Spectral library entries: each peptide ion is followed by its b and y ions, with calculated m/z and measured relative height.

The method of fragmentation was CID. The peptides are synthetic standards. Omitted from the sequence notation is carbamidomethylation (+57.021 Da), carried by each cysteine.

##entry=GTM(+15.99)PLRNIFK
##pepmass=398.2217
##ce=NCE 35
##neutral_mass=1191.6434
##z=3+
# m/z  INTENSITY  assignment
147.1128  0.020  y1
159.0764  0.110  b2
204.1363  0.001  y3²⁺
261.1577  0.015  y4²⁺
294.1812  0.013  y2
306.1118  0.027  b3
336.6785  0.013  b6²⁺
339.2083  0.025  y5²⁺
395.7503  0.001  y6²⁺
403.1646  0.001  b4
407.2653  0.004  y3
444.2767  0.449  y7²⁺
450.2420  0.011  b8²⁺
516.2487  0.012  b5
517.7944  1.000  y8²⁺
521.3082  0.012  y4
523.7762  0.029  b9²⁺
568.3182  0.019  y9²⁺
672.3497  0.001  b6
677.4093  0.001  y5
786.3927  0.001  b7
790.4934  0.001  y6
887.5461  0.001  y7
899.4767  0.001  b8

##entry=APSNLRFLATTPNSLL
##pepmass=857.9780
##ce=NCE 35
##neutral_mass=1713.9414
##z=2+
# m/z  INTENSITY  assignment
245.1860  0.001  y2
256.1292  0.003  b3
332.2180  0.005  y3
370.1721  0.009  b4
446.2609  0.007  y4
450.2585  0.005  b8²⁺
483.2562  0.023  b5
536.3009  0.006  b10²⁺
543.3137  0.550  y5
586.8248  0.011  b11²⁺
635.3511  0.006  b12²⁺
639.3573  0.081  b6
644.3614  0.375  y6
692.3726  0.040  b13²⁺
730.4170  0.021  y13²⁺
735.8886  0.171  b14²⁺
745.4091  0.125  y7
786.4257  0.074  b7
792.4307  0.232  b15²⁺
816.4462  0.226  y8
822.4594  0.050  y15²⁺
899.5098  0.552  b8
929.5302  0.040  y9
970.5469  0.464  b9
1071.5946  0.589  b10
1076.5986  0.041  y10
1172.6422  1.000  b11
1232.6997  0.048  y11
1269.6949  0.003  b12
1345.7838  0.013  y12
1383.7379  0.021  b13
1459.8268  0.006  y13
1470.7699  0.011  b14
1546.8588  0.013  y14
1583.8540  0.001  b15

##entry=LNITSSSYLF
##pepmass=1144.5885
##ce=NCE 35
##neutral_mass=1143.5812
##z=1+
# m/z  INTENSITY  assignment
341.2183  0.007  b3
442.2336  0.012  y3
442.2660  0.012  b4
529.2657  0.036  y4
529.2980  0.036  b5
616.2977  0.068  y5
616.3301  0.068  b6
703.3297  0.106  y6
703.3621  0.106  b7
804.3774  0.086  y7
866.4254  0.494  b8
917.4615  0.063  y8
979.5095  1.000  b9
1031.5044  0.007  y9

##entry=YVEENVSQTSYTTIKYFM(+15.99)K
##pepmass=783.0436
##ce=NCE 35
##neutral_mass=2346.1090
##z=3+
# m/z  INTENSITY  assignment
263.1390  0.227  b2
294.1482  0.007  y2
366.6911  0.003  y5²⁺
392.1816  0.099  b3
441.2166  0.015  y3
473.7570  0.042  y7²⁺
521.2242  0.089  b4
524.2808  0.031  y8²⁺
604.2800  0.090  y4
605.8124  0.051  y9²⁺
635.2672  0.098  b5
649.3285  0.070  y10²⁺
699.8523  0.172  y11²⁺
732.3749  0.094  y5
734.3356  0.317  b6
821.3676  0.033  b7
845.4590  0.023  y6
872.4254  0.015  b15²⁺
946.5067  0.056  y7
949.4261  0.045  b8
953.9571  0.009  b16²⁺
978.4746  1.000  y16²⁺
1047.5543  0.029  y8
1101.0090  0.025  b18²⁺
1137.5059  0.012  b10
1210.6177  0.010  y9
1297.6497  0.016  y10
1300.5692  0.009  b11
1398.6974  0.010  y11
1401.6168  0.011  b12
1526.7560  0.003  y12
1613.7880  0.001  y13
1615.7487  0.002  b14
1712.8564  0.003  y14
1906.9069  0.001  b16

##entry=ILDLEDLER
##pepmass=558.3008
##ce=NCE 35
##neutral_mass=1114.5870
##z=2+
# m/z  INTENSITY  assignment
175.1190  0.015  y1
227.1754  0.187  b2
304.1616  0.033  y2
331.1612  0.001  y5²⁺
342.2024  0.159  b3
387.7032  0.002  y6²⁺
417.2456  0.037  y3
445.2167  0.016  y7²⁺
455.2864  0.061  b4
501.7588  0.030  y8²⁺
532.2725  0.145  y4
584.3290  0.052  b5
661.3151  0.237  y5
699.3560  0.024  b6
774.3992  0.143  y6
812.4400  0.024  b7
889.4261  1.000  y7
941.4826  0.024  b8
1002.5102  0.069  y8

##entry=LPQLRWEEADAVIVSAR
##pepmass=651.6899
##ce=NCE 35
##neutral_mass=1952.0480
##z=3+
# m/z  INTENSITY  assignment
211.1441  0.026  b2
246.1561  0.074  y2
273.1739  0.031  y5²⁺
333.1881  0.254  y3
339.2027  0.038  b3
358.2267  0.030  y7²⁺
397.7372  0.032  b6²⁺
415.7402  0.022  y8²⁺
432.2565  0.659  y4
451.2587  0.021  y9²⁺
452.2867  0.038  b4
462.2585  0.057  b7²⁺
515.7800  0.034  y10²⁺
526.7798  0.095  b8²⁺
545.3406  1.000  y5
562.2984  0.278  b9²⁺
580.3013  0.112  y11²⁺
608.3879  0.151  b5
619.8118  0.370  b10²⁺
644.4090  0.465  y6
655.3304  0.053  b11²⁺
673.3409  0.062  y12²⁺
704.8646  0.811  b12²⁺
715.4461  0.315  y7
751.3915  0.053  y13²⁺
761.4066  0.235  b13²⁺
794.4672  0.022  b6
807.9335  0.085  y14²⁺
810.9409  0.212  b14²⁺
830.4730  0.163  y8
854.4568  0.143  b15²⁺
871.9628  0.340  y15²⁺
889.9754  0.018  b16²⁺
901.5101  0.065  y9
920.4892  0.144  y16²⁺
923.5098  0.028  b7
1030.5527  0.055  y10
1052.5524  0.023  b8
1123.5895  0.033  b9
1159.5953  0.016  y11
1238.6165  0.014  b10
1309.6536  0.037  b11
1408.7219  0.007  b12